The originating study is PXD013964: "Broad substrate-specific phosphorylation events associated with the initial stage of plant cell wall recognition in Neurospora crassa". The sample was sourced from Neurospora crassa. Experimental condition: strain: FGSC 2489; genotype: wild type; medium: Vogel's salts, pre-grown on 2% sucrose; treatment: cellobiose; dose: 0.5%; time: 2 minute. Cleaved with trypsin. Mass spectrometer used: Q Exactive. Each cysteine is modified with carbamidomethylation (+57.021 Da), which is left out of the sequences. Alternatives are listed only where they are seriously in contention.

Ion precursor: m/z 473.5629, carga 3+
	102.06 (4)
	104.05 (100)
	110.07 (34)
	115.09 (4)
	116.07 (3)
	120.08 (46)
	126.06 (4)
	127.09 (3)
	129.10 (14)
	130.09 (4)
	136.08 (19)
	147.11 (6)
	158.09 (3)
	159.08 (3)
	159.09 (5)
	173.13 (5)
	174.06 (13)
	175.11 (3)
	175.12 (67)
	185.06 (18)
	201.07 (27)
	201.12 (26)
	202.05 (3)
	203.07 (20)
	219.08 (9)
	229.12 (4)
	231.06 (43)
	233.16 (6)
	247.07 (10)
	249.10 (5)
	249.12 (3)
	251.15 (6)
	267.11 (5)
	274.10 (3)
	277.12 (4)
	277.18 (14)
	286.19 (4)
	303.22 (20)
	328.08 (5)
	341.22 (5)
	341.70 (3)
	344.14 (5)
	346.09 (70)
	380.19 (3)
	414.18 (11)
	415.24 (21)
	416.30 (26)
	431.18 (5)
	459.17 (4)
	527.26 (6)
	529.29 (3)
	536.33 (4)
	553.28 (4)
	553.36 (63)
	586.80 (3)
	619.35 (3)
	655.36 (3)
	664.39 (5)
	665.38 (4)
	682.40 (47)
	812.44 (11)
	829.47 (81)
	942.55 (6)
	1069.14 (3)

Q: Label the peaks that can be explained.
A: 175.12 -> y1, 303.22 -> y2, 416.30 -> y3, 553.36 -> y4, 277.18 -> y4++, 682.40 -> y5, 341.70 -> y5++, 829.47 -> y6, 415.24 -> y6++, 942.55 -> y7, 529.29 -> y8++, 586.80 -> y9++, 247.07 -> b2, 158.09 -> y1-NH3, 286.19 -> y2-NH3, 536.33 -> y4-NH3, 664.39 -> y5-H2O, 665.38 -> y5-NH3, 812.44 -> y6-NH3, 219.08 -> a2, 201.12 -> int DI-CO, 203.07 -> int DD-CO, 229.12 -> int DI, 231.06 -> int DD, 249.10 -> int EH-H2O, 249.12 -> int FE-CO, 251.15 -> int HL, 267.11 -> int EH, 277.12 -> int FE, 344.14 -> int DDI, 346.09 -> int DDD, 380.19 -> int EHL, 414.18 -> int FEH, 459.17 -> int DDDI, 527.26 -> int IFEH, 102.06 -> E immonium, 104.05 -> M immonium, 110.07 -> H immonium, 120.08 -> F immonium

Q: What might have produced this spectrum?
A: MDDDIFEHLKR [confident]

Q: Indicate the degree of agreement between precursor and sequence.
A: Calculated m/z: 473.5626; error: +0.6 ppm.

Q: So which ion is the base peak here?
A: Ion: M immonium. m/z: 104.05. Corresponds to the immonium ion of methionine.

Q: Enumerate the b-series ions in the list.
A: b2.

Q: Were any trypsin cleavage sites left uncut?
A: After K10; 1 in total.